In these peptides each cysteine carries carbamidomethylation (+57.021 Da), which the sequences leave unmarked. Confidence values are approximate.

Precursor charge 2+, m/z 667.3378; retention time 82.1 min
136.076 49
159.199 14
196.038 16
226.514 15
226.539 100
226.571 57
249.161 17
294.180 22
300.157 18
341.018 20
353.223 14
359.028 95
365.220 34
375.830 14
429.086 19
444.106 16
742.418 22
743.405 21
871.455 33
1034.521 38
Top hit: ADLYETYLAFK
Match probability: 0.99
Modifications: none
Chemical formula: C64H92N12O19
Theoretical neutral mass: 1332.6602 Da
Backbone bonds with an ion: 5 of 10
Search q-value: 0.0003
Species: Fervidobacterium gondwanense
Observed mass: 1332.661 Da
Order not shown by the fragments: A1-L3, T6-L8, F10-K11
Ion assignments:
  136.08 Y immonium
  1034.52 y8
  365.22 y3
  871.46 y7
  742.42 y6
  294.18 y2
  300.16 b3

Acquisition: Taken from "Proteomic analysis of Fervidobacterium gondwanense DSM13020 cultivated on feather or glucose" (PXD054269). The sample was obtained from Fervidobacterium gondwanense DSM 13020. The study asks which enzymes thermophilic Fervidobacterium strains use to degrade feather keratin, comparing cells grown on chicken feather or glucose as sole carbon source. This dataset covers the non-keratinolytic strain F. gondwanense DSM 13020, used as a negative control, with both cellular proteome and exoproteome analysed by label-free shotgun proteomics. Experimental condition: strain: DSM 13020; genome: CP126501. Protein cleavage by trypsin. MS used: Orbitrap Exploris 480.